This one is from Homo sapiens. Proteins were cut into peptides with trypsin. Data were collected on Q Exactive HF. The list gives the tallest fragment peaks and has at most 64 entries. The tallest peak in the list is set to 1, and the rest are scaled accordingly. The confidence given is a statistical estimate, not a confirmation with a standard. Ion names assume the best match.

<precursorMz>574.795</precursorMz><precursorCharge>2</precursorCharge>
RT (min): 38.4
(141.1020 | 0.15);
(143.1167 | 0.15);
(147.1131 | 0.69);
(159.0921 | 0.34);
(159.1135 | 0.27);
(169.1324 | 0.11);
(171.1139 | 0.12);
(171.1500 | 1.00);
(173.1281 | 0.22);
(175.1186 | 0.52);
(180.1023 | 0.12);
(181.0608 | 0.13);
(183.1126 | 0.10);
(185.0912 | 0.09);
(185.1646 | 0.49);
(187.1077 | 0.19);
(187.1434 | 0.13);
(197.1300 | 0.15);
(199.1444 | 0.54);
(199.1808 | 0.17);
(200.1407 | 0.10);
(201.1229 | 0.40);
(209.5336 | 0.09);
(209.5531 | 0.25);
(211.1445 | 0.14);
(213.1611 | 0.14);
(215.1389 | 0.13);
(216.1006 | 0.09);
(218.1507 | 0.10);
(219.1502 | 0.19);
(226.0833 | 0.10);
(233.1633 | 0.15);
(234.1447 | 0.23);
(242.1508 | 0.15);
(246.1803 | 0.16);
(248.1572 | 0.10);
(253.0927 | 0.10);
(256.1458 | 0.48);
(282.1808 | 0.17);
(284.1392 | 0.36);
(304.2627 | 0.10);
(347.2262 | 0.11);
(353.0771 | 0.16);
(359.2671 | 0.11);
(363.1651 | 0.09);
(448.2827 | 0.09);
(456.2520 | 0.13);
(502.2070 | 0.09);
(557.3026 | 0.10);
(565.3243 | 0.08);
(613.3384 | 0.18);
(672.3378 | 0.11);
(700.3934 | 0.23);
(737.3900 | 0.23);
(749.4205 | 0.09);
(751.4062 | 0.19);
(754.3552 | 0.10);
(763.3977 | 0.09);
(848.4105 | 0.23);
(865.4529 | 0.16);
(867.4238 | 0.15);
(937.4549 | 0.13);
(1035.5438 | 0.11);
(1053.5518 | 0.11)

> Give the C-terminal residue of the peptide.
K, lysine.

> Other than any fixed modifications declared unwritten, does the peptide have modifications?
Negative.

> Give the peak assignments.
147.1131 (y1), 159.0921 (W immonium), 234.1447 (y2), 256.1458 (a2), 284.1392 (b2), 347.2262 (y3), 448.2827 (y4), 737.3900 (y7), 848.4105 (y8-NH3), 865.4529 (y8)

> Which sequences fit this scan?
1. PWQGTMTLSK | 99%

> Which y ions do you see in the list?
y1, y2, y3, y4, y7 and y8.